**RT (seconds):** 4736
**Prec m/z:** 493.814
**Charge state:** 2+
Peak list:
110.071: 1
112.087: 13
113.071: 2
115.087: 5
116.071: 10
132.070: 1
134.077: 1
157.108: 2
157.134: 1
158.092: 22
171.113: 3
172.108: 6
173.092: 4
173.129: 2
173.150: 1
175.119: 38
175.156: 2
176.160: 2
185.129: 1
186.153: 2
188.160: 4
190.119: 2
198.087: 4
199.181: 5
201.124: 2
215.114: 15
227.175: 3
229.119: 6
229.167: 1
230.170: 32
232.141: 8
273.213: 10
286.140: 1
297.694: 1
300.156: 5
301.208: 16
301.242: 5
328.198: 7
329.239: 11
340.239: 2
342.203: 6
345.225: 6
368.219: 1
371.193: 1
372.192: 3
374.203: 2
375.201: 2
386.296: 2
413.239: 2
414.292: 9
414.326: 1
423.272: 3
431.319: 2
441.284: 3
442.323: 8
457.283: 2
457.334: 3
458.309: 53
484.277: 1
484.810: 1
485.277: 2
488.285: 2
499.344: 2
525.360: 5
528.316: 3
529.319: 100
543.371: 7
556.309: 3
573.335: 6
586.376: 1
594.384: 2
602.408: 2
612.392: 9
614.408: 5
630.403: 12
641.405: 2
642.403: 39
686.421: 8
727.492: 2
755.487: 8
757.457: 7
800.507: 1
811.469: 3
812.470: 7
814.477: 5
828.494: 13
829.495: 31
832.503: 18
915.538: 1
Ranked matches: {"[TMT6plex]-AIDLIGR": 0.55, "[TMT6plex]-ALDLLGR": 0.35, "[TMT6plex]-AIDLLGR": 0.05}
Neutral mass: 985.613 Da
Fragment ions for the first candidate: y1 at 175.119 | y2 at 232.141 | y3 at 345.225 | y4 at 458.309 | y5 at 573.335 | y6 at 686.421 | b1 at 301.208 | b2 at 414.292 | b3 at 529.319 | b4 at 642.403 | b5 at 755.487 | y1-H2O at 157.108 | y1-NH3 at 158.092 | y2-NH3 at 215.114 | y3-NH3 at 328.198 | y4-NH3 at 441.284 | y5-NH3 at 556.309 | a1 at 273.213 | a2 at 386.296 | a4 at 614.408 | a5 at 727.492 | precursor-H2O++ at 484.810 | int(IG) at 171.113 | int(LI-CO) at 199.181 | int(ID-CO) at 201.124 | int(LI) at 227.175 | int(ID) at 229.119 | int(IDL) at 342.203 | imm. R-NH3 at 112.087 | intact tag at 230.170

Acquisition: Source organism: Homo sapiens. FASP trypsin digestion, 6-plex TMT labelling, HPLC peptide fractionation, TiO2 phosphopeptide enrichment; nano-LC (EASY-nLC 1000) C18 gradient with formic acid/acetonitrile, Orbitrap Exploris 480, DDA top-15 HCD. Sample details: strain: HUDEP2; material: cells; mixed conditions: wild type and HBB knockout. The proteins underwent trypsin digestion. Fragmentation by HCD.